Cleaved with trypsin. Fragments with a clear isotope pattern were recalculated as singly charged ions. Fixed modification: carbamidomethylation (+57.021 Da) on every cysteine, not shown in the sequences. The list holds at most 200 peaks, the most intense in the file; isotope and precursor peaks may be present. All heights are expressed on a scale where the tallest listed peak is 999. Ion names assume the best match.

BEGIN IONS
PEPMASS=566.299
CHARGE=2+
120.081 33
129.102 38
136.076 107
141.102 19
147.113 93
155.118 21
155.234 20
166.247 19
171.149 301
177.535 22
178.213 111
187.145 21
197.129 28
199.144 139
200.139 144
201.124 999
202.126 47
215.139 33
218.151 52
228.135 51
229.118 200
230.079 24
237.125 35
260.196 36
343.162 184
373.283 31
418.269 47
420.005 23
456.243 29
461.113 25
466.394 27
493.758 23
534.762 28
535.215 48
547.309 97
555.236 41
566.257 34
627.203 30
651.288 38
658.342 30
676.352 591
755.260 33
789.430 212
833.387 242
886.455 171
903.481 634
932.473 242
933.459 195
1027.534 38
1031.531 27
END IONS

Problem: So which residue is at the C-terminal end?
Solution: It is lysine (K).

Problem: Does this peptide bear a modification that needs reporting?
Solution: No, none.

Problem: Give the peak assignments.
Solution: 147.113 is y1 | 218.151 is y2 | 418.269 is y4 | 547.309 is y5 | 676.352 is y6 | 789.430 is y7 | 903.481 is y8 | 229.118 is b2 | 343.162 is b3 | 456.243 is b4 | 129.102 is y1-18 | 200.139 is y2-18 | 658.342 is y6-18 | 886.455 is y8-17 | 201.124 is a2 | 228.135 is int IN | 202.126 is a2 iso1

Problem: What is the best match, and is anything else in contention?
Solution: DINIEESIAK
ID confidence: near certain, 99%
Lower-ranked matches: none in contention

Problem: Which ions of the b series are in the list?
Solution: b2, b3 and b4.

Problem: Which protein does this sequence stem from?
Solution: Titin homolog (LOC113500926, A0A7E5WB68, Trichoplusia ni), residues 413 to 422.

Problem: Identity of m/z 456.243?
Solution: It is b4 at m/z 456.243: the first 4 residues (DINI), charge 1+.